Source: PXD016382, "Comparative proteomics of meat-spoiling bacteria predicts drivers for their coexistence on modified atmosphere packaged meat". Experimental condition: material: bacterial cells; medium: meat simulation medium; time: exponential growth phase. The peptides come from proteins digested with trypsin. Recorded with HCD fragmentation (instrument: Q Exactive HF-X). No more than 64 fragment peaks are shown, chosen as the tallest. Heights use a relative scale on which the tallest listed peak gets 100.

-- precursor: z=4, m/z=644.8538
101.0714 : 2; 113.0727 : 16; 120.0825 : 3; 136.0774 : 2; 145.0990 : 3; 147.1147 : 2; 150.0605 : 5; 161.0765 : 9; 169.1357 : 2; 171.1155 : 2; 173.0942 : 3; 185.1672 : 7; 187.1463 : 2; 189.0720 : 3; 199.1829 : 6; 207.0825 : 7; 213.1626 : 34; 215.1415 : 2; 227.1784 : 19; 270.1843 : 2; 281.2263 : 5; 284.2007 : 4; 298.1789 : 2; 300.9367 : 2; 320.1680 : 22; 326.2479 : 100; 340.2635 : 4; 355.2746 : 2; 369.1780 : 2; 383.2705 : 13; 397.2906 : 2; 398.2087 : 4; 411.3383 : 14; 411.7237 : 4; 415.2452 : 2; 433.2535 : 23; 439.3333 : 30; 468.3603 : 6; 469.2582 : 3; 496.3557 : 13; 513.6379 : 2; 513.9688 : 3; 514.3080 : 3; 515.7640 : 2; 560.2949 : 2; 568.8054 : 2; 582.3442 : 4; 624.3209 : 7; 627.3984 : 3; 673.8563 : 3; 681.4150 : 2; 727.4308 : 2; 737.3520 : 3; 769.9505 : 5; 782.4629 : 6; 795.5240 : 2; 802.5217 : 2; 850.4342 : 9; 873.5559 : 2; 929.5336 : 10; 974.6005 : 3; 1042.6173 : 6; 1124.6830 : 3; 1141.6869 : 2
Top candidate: GMPVGMHASGIPTAQVIFTVLHAGGK 0.90
PTMs: none
Monoisotopic mass: 2575.3403 Da
Explained intensity: 14%
Backbone bonds with an ion: 10 of 25
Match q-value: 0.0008
Neutral mass: 2575.386 Da
Order taken from the database: G1-M2, P3-I11, P12-Q15, H22-G25
Ion assignments:
m/z 929.5336: y9
m/z 161.0765: a2
m/z 1042.6173: y10
m/z 782.4629: y8
m/z 769.9505: y15 2+
m/z 582.3442: y6
m/z 514.3080: y15 3+ 2nd isotope
m/z 189.0720: b2
m/z 469.2582: y5
m/z 120.0825: imm F
m/z 513.9688: y15 3+ isotope
m/z 513.6379: y15 3+
m/z 1141.6869: y11
m/z 147.1147: y1
m/z 681.4150: y7
m/z 101.0714: imm Q